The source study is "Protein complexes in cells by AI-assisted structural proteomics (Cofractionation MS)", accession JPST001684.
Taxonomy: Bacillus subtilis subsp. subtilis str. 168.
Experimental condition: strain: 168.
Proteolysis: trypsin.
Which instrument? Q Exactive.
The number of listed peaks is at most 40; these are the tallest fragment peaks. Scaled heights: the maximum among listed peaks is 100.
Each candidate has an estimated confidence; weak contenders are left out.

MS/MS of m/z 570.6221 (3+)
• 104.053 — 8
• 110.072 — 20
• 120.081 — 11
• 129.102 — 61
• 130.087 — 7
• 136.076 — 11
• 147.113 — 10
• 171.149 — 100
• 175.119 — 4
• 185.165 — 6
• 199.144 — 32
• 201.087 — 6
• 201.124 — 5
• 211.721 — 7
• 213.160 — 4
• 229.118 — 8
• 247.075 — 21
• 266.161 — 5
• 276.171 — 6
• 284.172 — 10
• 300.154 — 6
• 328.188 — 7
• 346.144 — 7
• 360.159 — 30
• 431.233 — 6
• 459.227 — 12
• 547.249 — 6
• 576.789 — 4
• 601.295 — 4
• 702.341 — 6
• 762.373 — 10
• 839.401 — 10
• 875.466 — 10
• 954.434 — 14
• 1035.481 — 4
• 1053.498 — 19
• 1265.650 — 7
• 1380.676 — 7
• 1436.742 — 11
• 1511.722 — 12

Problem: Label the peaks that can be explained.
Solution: 147.113 = y(1) | 284.172 = y(2) | 601.295 = y(5) | 702.341 = y(6) | 839.401 = y(7) | 954.434 = y(8) | 1053.498 = y(9) | 576.789 = y(10) 2+ | 1265.650 = y(11) | 1380.676 = y(12) | 1511.722 = y(13) | 199.144 = b(2) | 129.102 = y(1)-H2O | 130.087 = y(1)-NH3 | 266.161 = y(2)-H2O | 1035.481 = y(9)-H2O | 171.149 = a(2) | 185.165 = int. LV-CO | 201.124 = int. DL-CO | 213.160 = int. LV | 229.118 = int. DL | 247.075 = int. MD | 328.188 = int. DLV | 346.144 = int. VMD | 360.159 = int. MDL | 459.227 = int. VMDL | 104.053 = immonium M | 110.072 = immonium H

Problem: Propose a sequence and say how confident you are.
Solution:
  VVMDLVVN[Deamidated]HTSTEHK	secure, 99%

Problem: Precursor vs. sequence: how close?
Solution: Error -0.6 ppm vs. calculated m/z 570.6224.

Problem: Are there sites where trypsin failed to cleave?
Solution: The peptide contains none.

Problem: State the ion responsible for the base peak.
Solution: That's a(2) at m/z 171.149, in other words the first 2 residues (VV), charge 1+, minus CO.

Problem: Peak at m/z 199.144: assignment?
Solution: m/z 199.144 represents b(2), namely the first 2 residues (VV), charge 1+.